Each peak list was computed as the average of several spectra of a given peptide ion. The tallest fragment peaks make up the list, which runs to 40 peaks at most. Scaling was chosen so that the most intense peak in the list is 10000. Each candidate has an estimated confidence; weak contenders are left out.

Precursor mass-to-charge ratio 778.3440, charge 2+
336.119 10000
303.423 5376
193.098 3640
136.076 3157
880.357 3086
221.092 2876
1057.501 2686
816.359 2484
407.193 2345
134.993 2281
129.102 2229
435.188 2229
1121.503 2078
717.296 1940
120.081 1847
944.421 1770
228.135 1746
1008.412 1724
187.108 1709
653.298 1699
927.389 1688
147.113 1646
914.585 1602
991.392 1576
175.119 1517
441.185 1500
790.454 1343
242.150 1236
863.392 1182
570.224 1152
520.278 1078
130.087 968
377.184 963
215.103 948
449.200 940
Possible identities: {"GYDVLQYFEM[Oxidation]M[Oxidation]K": "near certain"}
PTMs: oxidation on M10 and oxidation on M11; Formula: C70H102N14O22S2; Monoisotopic mass: 1554.6735 Da; Explained intensity: 75%; Protein: Formate dehydrogenase-O major subunit (fdoG, P32176); Residues: 534-545; Species: Escherichia coli
Peak identities:
120.081	immonium F
129.102	y1-H2O
130.087	y1-NH3
136.076	immonium Y
147.113	y1
187.108	int. DV-CO
193.098	a2
215.103	int. DV
221.092	b2
242.150	int. LQ
336.119	b3
377.184	y3-CH4SO
407.193	a4
435.188	b4
441.185	y3
570.224	y4
653.298	y5-CH4SO
717.296	y5
816.359	y6-CH4SO
880.357	y6
944.421	y7-CH4SO
991.392	y7-NH3
1008.412	y7
1057.501	y8-CH4SO
1121.503	y8

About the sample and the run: The sample was prepared from Escherichia coli. Fragment ions were generated by HCD.